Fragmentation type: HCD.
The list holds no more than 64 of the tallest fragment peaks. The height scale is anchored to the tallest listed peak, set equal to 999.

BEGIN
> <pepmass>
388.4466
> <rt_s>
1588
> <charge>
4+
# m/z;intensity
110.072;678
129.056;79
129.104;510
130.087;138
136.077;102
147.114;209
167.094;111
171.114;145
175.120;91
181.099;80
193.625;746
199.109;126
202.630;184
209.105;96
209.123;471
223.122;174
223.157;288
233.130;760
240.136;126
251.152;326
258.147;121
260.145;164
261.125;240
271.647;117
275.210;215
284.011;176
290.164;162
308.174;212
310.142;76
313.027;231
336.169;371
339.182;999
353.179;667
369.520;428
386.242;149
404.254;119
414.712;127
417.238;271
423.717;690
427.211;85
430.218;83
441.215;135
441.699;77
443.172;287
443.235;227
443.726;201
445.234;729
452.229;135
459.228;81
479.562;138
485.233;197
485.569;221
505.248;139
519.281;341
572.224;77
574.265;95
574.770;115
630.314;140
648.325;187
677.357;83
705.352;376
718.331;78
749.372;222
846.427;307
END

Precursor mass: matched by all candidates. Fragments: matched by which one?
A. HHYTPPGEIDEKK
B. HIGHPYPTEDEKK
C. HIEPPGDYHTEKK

Choice B, HIGHPYPTEDEKK. b and y ions matched to peaks: 7 for A, 21 for B and 6 for C.

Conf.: confident, 99%
Annotated peaks: internal-PY-CO 233.13 | y3-H2O^2 193.63 | b4 445.23 | y7^2 423.72 | imm. H 110.07 | b6^2 353.18 | y1-H2O 129.10 | y9^3 369.52 | b6 705.35 | y4 519.28 | b2 251.15 | y7 846.43 | a2 223.16 | a4 417.24 | internal-PY 261.13 | y6 749.37 | y2 275.21 | b3 308.17 | y1 147.11 | y5 648.33 | y3^2 202.63 | b4^2 223.12 | y4^2 260.15 | b3-H2O 290.16 | y3-H2O 386.24 | internal-IG 171.11 | y5-H2O 630.31 | y8^2 505.25 | y1-NH3 130.09 | b8^2 452.23 | y7-H2O^2 414.71 | internal-PT 199.11 | internal-EK-H2O 240.14 | internal-EK 258.15 | y3 404.25 | b5^2 271.65 | b10^2 M+1 574.77 | imm. Y 136.08 | b10^2 574.27 | a6 677.36 | internal-PYPT 459.23 | internal-PT-H2O 181.10 | internal-PTEDE 572.22